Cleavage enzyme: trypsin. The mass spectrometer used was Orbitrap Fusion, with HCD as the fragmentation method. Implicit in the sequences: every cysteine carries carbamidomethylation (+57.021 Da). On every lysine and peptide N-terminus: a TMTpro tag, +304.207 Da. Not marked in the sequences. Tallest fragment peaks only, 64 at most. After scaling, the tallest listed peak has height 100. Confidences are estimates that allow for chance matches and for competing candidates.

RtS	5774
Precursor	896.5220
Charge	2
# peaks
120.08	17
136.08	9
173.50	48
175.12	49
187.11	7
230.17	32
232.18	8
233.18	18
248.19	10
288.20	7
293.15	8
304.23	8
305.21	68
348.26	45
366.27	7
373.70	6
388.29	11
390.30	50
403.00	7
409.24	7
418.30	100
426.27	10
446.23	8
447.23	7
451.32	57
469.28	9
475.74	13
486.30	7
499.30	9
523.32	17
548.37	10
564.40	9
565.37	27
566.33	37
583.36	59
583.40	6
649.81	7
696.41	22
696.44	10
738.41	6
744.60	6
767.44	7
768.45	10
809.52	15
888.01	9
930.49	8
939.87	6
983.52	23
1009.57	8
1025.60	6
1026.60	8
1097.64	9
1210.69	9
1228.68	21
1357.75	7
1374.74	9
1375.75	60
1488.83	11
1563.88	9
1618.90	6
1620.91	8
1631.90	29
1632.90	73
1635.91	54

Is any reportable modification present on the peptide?
No modification to report.

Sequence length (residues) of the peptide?
The peptide is 13 residues long.

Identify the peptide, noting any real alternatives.
IFMASEILPPTLR (confidence 0.99)

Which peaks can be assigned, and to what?
imm(F) at 120.08, y1 at 175.12, y2 at 288.20, tag ion at 305.21, a1 at 390.30, int(LPPT) at 409.24, b1 at 418.30, y4-NH3 at 469.28, y4 at 486.30, b2 at 565.37, y5-NH3 at 566.33, y5 at 583.36, b3 at 696.41, y6 at 696.44, b4 at 767.44, y7 at 809.52, parent-NH3++ at 888.01, b6 at 983.52, y9 at 1025.60, y9 iso1 at 1026.60, y12 at 1374.74

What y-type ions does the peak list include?
y1, y2, y4, y5, y6, y7, y9 and y12.

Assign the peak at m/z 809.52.
Identity of m/z 809.52: y7 - the last 7 residues (ILPPTLR), charge 1+.

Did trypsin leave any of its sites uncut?
None.